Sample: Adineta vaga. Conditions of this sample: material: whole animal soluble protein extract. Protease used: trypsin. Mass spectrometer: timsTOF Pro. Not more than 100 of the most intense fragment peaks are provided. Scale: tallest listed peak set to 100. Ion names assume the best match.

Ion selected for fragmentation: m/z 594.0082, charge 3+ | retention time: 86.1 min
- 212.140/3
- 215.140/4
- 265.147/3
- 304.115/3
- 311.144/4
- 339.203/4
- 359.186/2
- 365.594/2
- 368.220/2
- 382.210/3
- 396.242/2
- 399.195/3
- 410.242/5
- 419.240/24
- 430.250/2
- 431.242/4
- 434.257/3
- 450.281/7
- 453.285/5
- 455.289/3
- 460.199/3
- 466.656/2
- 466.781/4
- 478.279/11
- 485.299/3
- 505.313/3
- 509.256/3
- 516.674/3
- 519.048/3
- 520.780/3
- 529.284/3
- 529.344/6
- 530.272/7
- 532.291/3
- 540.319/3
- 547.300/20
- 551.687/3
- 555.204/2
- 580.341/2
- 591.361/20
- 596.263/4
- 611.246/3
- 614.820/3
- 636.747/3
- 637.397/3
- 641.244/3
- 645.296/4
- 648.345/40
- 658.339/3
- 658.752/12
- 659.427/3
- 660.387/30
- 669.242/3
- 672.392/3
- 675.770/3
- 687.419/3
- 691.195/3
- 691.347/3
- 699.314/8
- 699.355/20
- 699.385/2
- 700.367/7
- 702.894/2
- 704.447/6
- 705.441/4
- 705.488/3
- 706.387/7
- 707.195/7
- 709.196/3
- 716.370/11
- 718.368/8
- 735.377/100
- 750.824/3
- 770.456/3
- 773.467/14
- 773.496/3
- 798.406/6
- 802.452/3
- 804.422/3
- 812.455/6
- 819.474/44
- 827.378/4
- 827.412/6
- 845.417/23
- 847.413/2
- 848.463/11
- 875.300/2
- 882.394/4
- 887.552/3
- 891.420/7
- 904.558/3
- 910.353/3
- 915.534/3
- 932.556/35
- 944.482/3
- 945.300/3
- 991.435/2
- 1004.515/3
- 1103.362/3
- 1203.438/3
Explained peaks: [(359.186, "y6-H2O++"), (410.242, "b7++"), (419.240, "y3"), (450.281, "a4"), (455.289, "IIDL internal"), (466.781, "b8++"), (478.279, "b4"), (530.272, "y4-NH3"), (547.300, "y4"), (591.361, "b5"), (648.345, "y5"), (672.392, "b12-H2O++"), (687.419, "b6-NH3"), (704.447, "b6"), (735.377, "y6"), (802.452, "b7-NH3"), (819.474, "b7"), (848.463, "y7"), (904.558, "a8"), (915.534, "b8-NH3"), (932.556, "b8")]
Peptide: LNIHIIDLLSTQFPR
Certainty: 99%
Elemental formula: C82H134N22O22 | Calculated monoisotopic mass: 1779.0043 Da | Explained intensity: 49% | Cleavages seen: 9 of 14 | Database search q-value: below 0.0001 | Observed mass: 1779.003 Da